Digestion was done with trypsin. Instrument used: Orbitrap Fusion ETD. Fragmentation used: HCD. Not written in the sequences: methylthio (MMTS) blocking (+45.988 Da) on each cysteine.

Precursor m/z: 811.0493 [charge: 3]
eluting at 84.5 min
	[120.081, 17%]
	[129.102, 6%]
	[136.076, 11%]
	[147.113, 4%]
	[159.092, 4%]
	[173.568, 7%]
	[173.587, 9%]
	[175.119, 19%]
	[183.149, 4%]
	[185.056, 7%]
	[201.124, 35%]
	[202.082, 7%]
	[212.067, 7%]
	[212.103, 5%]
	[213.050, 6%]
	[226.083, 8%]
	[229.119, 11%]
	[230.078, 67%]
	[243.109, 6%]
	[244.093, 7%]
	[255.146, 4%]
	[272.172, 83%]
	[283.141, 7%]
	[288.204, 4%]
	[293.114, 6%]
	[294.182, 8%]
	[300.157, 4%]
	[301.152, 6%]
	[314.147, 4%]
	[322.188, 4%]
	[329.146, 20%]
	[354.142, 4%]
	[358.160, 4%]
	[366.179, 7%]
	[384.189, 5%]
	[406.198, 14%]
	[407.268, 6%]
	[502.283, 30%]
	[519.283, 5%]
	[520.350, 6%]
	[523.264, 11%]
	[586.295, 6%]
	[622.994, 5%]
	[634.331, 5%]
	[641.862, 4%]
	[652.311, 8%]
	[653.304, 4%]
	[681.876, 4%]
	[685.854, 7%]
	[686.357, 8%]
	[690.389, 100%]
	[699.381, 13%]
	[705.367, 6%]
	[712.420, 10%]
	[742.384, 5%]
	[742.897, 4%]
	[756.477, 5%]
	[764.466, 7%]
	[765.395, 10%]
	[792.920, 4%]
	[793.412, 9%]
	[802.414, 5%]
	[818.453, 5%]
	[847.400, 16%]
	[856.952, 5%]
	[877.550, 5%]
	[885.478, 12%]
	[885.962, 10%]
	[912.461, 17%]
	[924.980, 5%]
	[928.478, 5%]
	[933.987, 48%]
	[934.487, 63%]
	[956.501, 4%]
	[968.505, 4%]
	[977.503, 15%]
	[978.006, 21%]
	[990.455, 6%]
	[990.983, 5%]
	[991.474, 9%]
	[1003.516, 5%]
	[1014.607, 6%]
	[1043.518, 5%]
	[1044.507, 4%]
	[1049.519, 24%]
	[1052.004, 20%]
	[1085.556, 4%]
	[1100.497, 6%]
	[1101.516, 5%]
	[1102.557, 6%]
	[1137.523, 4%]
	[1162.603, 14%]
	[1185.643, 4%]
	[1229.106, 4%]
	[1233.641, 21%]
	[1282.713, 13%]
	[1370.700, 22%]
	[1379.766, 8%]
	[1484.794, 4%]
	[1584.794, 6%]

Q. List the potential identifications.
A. DNVCSPGGATIHALHFLESGGFR [near certain, 99%]

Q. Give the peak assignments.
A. 230.078 = b2, 934.487 = y18++ iso1, 933.987 = y18++, 1049.519 = y9, 1370.700 = y12, 1233.641 = y11, 978.006 = y19++ iso1, 329.146 = b3, 1052.004 = y20++, 175.119 = y1, 912.461 = y8, 120.081 = imm F, 977.503 = y19++, 1162.603 = y10, 523.264 = y5, 765.395 = y7, 686.357 = y12++ iso1, 652.311 = y6, 202.082 = a2, 685.854 = y12++, 212.067 = b2-H2O, 283.141 = int(PGGA), 301.152 = a3, 213.050 = b2-NH3, 212.103 = int(PGG), 924.980 = y18-H2O++, 384.189 = int(PGGAT), 856.952 = y16++, 792.920 = y14++, 968.505 = y19-H2O++, 322.188 = y2

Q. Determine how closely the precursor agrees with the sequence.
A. The deviation from the calculated m/z of 811.0476 is +2.1 ppm.

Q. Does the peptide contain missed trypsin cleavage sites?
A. Zero missed sites.